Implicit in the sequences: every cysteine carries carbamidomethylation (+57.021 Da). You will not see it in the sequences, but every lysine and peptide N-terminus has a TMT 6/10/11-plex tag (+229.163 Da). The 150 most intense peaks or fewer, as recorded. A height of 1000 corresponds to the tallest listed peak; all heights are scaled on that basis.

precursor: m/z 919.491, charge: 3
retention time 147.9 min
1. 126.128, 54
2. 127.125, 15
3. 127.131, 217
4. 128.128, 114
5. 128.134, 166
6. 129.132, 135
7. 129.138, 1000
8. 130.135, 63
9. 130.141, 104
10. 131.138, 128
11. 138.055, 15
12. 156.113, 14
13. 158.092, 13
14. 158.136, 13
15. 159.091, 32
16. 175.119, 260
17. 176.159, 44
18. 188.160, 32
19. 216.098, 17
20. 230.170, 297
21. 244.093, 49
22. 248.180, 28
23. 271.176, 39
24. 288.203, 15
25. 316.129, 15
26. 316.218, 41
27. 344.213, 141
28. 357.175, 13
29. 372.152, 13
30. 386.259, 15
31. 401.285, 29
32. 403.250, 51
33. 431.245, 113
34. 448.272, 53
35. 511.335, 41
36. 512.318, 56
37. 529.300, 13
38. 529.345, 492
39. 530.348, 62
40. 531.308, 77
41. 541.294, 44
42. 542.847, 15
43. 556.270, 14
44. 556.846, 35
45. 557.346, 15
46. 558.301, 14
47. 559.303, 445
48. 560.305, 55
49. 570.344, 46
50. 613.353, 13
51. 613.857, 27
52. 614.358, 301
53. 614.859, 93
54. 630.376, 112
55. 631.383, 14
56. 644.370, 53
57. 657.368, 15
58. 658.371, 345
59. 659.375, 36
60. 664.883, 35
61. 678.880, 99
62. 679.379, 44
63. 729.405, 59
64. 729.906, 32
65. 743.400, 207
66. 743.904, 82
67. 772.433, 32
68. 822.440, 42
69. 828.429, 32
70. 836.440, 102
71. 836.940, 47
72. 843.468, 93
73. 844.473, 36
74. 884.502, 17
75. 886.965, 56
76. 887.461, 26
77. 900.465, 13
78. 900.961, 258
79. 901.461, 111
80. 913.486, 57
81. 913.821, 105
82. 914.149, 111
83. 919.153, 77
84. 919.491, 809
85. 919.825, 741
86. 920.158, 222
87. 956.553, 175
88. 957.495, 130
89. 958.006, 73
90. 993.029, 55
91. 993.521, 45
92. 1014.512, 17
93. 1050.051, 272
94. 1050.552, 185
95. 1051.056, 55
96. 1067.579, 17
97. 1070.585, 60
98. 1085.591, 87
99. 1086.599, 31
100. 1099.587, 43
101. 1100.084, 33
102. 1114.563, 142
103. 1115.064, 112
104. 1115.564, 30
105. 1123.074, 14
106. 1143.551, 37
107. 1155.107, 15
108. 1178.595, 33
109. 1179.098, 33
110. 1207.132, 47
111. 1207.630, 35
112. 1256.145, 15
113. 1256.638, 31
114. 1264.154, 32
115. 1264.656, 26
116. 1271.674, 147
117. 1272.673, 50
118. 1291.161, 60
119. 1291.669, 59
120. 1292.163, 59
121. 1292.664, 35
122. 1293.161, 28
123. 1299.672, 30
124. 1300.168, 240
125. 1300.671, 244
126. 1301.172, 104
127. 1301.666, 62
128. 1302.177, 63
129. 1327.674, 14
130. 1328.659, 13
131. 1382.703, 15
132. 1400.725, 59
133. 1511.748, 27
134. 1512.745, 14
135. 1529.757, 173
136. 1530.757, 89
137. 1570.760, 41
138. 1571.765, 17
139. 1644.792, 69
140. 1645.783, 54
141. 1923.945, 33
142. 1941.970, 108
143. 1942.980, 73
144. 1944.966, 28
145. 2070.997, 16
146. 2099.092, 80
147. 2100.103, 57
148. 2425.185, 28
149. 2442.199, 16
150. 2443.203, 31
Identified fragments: 175.119 is y1 +R | 288.203 is y2 +I | 401.285 is y3 +L | 529.345 is y4 +Q | 644.370 is y5 +D | 772.433 is y6 +Q | 843.468 is y7 +A | 956.553 is y8 +L | 1085.591 is y9 +E | 1271.674 is y10 +W | 1400.725 is y11 +E | 1529.757 is y12 +E | 1644.792 is y13 +D | 2099.092 is y15 +PK | 1050.051 is y15 2+ | 1099.587 is y16 2+ +V | 1207.132 is y18 2+ +SQ | 344.213 is b1 +N | 431.245 is b2 +S | 559.303 is b3 +Q | 658.371 is b4 +V | 556.846 is b6 2+ +PK | 614.358 is b7 2+ +D | 678.880 is b8 2+ +E | 743.400 is b9 2+ +E | 836.440 is b10 2+ +W | 900.961 is b11 2+ +E | 957.495 is b12 2+ +L | 993.029 is b13 2+ +A | 1114.563 is b15 2+ +QD | 1178.595 is b16 2+ +Q | 158.092 is y1-NH3 | 271.176 is y2-NH3 | 511.335 is y4-H2O | 512.318 is y4-NH3 | 1067.579 is y9-H2O | 1382.703 is y11-H2O | 1511.748 is y12-H2O | 1155.107 is y17-NH3 2+ | 541.294 is b3-H2O | 316.218 is a1 | 403.250 is a2 | 531.308 is a3 | 630.376 is a4 | 913.486 is precursor-H2O 3+ | 919.491 is precursor 3+ | 216.098 is int. SQ | 244.093 is int. QD | 316.129 is int. EW | 357.175 is int. DQL | 372.152 is int. QDQ | 570.344 is int. PKD | 828.429 is int. PKDEE | 1014.512 is int. PKDEEW | 159.091 is imm W | 230.170 is cleaved tag | 126.128 is reporter | 127.125 is reporter | 127.131 is reporter | 128.128 is reporter | 128.134 is reporter | 129.132 is reporter | 129.138 is reporter | 130.135 is reporter | 130.141 is reporter | 131.138 is reporter | 530.348 is y4 isotope | 557.346 is b6 2+ isotope | 560.305 is b3 isotope | 614.859 is b7 2+ isotope | 631.383 is a4 isotope | 659.375 is b4 isotope | 679.379 is b8 2+ isotope | 743.904 is b9 2+ isotope | 836.940 is b10 2+ isotope | 844.473 is y7 isotope | 901.461 is b11 2+ isotope | 913.821 is precursor-H2O 3+ isotope | 914.149 is precursor-H2O 3+ 2nd isotope | 919.825 is precursor 3+ isotope | 920.158 is precursor 3+ 2nd isotope | 1050.552 is y15 2+ isotope | 1051.056 is y15 2+ 2nd isotope | 1086.599 is y9 isotope | 1100.084 is y16 2+ isotope | 1115.064 is b15 2+ isotope | 1115.564 is b15 2+ 2nd isotope | 1179.098 is b16 2+ isotope | 1207.630 is y18 2+ isotope | 1272.673 is y10 isotope | 1512.745 is y12-H2O isotope | 1530.757 is y12 isotope | 1645.783 is y13 isotope | 2100.103 is y15 isotope
Putative IDs:
#1 NSQVPKDEEWELAQDQLIR, near certain, 99%
PTMs: only the fixed ones; Molecular formula: C115[13C]8H196N30[15N]2O39; Theoretical neutral mass: 2755.4547 Da; Intensity explained: 82%; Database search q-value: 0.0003; Source protein: Polypeptide N-acetylgalactosaminyltransferase 6 (GALNT6, Q8NCL4); Position in protein: 572-590; Taxon: Homo sapiens; Neutral mass: 2755.451 Da

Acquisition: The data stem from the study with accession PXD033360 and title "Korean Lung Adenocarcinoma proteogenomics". Origin (species): Homo sapiens. Sample conditions: material: lung tissue; clinical group: never-smoker lung adenocarcinoma without EGFR or ALK alteration; extract: tryptic peptides, high-pH reversed-phase fraction, global proteome; fraction: 23. The proteins had been digested by trypsin. Note that the data were acquired on Q Exactive with HCD fragmentation.